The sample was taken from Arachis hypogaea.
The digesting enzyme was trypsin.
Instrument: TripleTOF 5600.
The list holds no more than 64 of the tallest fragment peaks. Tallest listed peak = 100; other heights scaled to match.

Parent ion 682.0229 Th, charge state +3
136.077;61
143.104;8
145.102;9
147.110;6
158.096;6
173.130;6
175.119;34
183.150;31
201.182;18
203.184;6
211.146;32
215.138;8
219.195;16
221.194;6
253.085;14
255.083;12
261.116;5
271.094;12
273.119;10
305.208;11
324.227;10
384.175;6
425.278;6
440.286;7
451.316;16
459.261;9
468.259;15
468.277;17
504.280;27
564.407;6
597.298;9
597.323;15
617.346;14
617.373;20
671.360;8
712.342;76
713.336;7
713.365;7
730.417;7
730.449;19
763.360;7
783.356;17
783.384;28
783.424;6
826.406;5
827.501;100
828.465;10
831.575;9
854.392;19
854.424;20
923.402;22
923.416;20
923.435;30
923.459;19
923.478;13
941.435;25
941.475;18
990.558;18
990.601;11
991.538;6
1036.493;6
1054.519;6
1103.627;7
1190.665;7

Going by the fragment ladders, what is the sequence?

Converting the precursor at m/z 682.0229 (3+) to neutral mass gives 2043.047 Da.

With water plus a proton (19.018) as the starting point, the y ladder from the C-terminus reads:
y1 175.119: +156.101 = R
y? 504.280: +329.161 = an unresolved gap
y? 617.373: +113.093 = L/I
y? 730.449: +113.076 = L/I
y? 827.501: +97.052 = P
y? 990.558: +163.057 = Y
y? 1103.627: +113.069 = L/I
y? 1190.665: +87.038 = S
Last y ion to whole peptide (MH+): 853.39 = an unresolved gap

For the b series, read from the N-terminus and start from a proton (1.007):
b1 468.277: +467.270 = Y with the terminal +304.21
b2 597.323: +129.046 = E
b3 712.342: +115.019 = D
b4 783.384: +71.042 = A
b5 854.424: +71.040 = A

Result: [iTRAQ8plex]-YEDAASLYPLL<329.161>R, incomplete where a mass is shown. Mass does not tell L from I, so L stands for either.

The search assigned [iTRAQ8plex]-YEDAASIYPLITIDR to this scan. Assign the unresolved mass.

329.161: TID, 329.159 by calculation
The peptide's calculated mass is 2043.083 Da.

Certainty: very high
Fragment ions: 136.077 -> imm. Y, 158.096 -> y1-NH3, 175.119 -> y1, 183.150 -> PL-CO internal, 211.146 -> PL internal, 215.138 -> IT internal, 273.119 -> y2-NH3, 324.227 -> PLI internal, 425.278 -> PLIT internal, 440.286 -> a1, 468.277 -> b1, 504.280 -> y4, 597.323 -> b2, 617.373 -> y5, 712.342 -> b3, 730.449 -> y6, 783.384 -> b4, 827.501 -> y7, 854.424 -> b5, 923.435 -> b6-H2O, 941.435 -> b6, 990.558 -> y8, 1054.519 -> b7, 1103.627 -> y9, 1190.665 -> y10